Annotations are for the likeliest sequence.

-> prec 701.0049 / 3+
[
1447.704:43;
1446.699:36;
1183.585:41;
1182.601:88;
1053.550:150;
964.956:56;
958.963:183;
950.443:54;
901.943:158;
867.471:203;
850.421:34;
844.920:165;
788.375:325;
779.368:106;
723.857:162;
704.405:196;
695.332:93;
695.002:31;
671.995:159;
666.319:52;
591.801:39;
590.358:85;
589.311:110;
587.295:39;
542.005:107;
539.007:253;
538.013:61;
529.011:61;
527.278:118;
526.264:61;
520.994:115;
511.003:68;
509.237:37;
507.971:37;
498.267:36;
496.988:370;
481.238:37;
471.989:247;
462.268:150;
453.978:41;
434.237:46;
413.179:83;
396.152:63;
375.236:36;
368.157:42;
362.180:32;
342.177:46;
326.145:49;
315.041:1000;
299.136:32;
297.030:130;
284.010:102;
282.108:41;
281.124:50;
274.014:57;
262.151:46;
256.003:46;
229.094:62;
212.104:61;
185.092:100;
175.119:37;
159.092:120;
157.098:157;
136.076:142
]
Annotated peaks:
175.119 y1 +R
262.151 y2 +S
375.236 y3 +I
462.268 y4 +S
590.358 y5 +K
704.405 y6 +N
867.471 y7 +Y
434.237 y7^2
1053.550 y8 +W
527.278 y8^2
1182.601 y9 +E
591.801 y9^2
1446.699 y11 +TY
723.857 y11^2
788.375 y12^2 +E
844.920 y13^2 +L
901.943 y14^2 +N
958.963 y15^2 +N
671.995 y16^3 +P
185.092 b2 +SP
299.136 b3 +N
413.179 b4 +N
526.264 b5 +L
779.368 y12-18^2
950.443 y15-17^2
281.124 b3-18
282.108 b3-17
396.152 b4-17
509.237 b5-17
157.098 a2
498.267 a5
695.002 prec-18^3
695.332 prec-17^3
212.104 int PN
229.094 int NN
326.145 int PNN
342.177 int NNL
136.076 imm. Y
159.092 imm. W
1447.704 y11 iso1
Top candidate: SPNNLETYEWYNKSISR (secure, 99%)
PTMs: none
Elemental formula: C93H137N25O31
Calculated monoisotopic mass: 2099.9912 Da
Error: +0.8 ppm
Share of listed intensity explained: 55%
From protein: Tyrosine-protein kinase ITK/TSK (ITK, Q08881)
Residues: 230-246
Order taken from the database: T7-Y8

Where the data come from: The sample comes from Homo sapiens. The protease used was trypsin. Note that fragmentation was by HCD.